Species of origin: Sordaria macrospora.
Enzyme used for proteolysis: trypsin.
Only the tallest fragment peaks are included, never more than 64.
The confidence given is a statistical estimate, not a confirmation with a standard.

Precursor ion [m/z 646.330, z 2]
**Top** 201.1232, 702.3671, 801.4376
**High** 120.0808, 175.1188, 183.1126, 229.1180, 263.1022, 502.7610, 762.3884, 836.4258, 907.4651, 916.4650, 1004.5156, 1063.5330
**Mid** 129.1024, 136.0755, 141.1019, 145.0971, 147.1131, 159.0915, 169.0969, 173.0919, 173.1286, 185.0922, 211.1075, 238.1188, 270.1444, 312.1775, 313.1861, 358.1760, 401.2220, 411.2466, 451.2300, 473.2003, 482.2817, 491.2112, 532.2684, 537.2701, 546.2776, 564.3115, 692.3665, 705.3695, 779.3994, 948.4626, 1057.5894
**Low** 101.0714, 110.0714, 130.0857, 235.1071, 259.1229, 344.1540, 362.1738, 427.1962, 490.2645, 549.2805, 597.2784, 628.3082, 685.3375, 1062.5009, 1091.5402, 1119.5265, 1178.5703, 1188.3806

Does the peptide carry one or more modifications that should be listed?
No modification to report.

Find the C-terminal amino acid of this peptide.
It is arginine (R).

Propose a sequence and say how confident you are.
EVFDVGYAVHR [high]

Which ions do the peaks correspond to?
y1 (175.1188), y2 (312.1775), y3 (411.2466), y4 (482.2817), y6 (702.3671), y7 (801.4376), y7^2 (401.2220), y8 (916.4650), y9 (1063.5330), y9^2 (532.2684), b2 (229.1180), b4 (491.2112), y6-17 (685.3375), b2-18 (211.1075), b3-18 (358.1760), b4-18 (473.2003), a2 (201.1232), internal-YA (235.1071), internal-FD (263.1022), internal-VFD (362.1738), imm(H) (110.0714), imm(F) (120.0808), imm(Y) (136.0755)
Further peaks fit a co-eluting peptide: LSSPAGSQIFER (2+, m/z 646.34): y3 (451.2300), y4 (564.3115), y6 (779.3994), y7 (836.4258), y8 (907.4651), y9 (1004.5156), y10 (1091.5402)